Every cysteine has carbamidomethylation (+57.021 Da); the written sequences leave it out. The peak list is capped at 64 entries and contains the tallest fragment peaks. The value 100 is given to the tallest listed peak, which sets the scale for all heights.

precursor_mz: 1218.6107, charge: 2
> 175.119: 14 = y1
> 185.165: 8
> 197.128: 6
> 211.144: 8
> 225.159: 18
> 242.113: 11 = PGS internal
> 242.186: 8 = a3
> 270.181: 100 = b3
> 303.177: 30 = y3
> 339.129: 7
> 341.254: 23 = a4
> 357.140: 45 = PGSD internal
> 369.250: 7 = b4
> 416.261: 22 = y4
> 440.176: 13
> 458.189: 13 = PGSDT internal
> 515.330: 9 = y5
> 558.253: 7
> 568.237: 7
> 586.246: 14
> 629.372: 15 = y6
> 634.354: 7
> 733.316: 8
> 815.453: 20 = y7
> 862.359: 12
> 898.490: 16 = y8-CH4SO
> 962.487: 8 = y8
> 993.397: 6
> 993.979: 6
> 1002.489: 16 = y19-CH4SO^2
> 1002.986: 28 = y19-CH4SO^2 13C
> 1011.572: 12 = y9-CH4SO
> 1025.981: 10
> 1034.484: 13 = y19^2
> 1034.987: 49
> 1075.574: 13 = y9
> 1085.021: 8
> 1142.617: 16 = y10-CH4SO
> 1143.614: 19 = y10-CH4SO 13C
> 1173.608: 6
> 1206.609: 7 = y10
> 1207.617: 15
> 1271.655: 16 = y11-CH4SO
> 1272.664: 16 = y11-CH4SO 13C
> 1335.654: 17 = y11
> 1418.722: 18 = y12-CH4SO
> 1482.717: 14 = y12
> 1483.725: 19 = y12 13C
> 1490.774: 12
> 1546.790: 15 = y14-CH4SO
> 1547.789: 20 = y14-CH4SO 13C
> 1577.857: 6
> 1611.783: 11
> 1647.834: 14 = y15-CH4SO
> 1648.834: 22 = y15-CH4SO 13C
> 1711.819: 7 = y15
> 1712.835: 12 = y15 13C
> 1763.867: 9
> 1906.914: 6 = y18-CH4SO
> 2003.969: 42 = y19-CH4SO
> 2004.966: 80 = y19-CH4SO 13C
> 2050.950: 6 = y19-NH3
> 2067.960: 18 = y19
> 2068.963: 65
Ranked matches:
  VGIVPGSDTGAFEMLM[Oxidation]WNVLGAR (confident, 99%)
Matched intensity: 72%
Bond coverage: 14 of 22

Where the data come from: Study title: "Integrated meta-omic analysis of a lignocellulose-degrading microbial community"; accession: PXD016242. Sample details: organism: SEM1b microbial consortium (Ruminiclostridium thermocellum, Coprothermobacter proteolyticus, Methanothermobacter thermautotrophicus and others); material: cells from culture; medium: spruce cellulose medium; time: 13 h. The proteins underwent trypsin digestion. Recorded with HCD fragmentation (instrument: Q Exactive).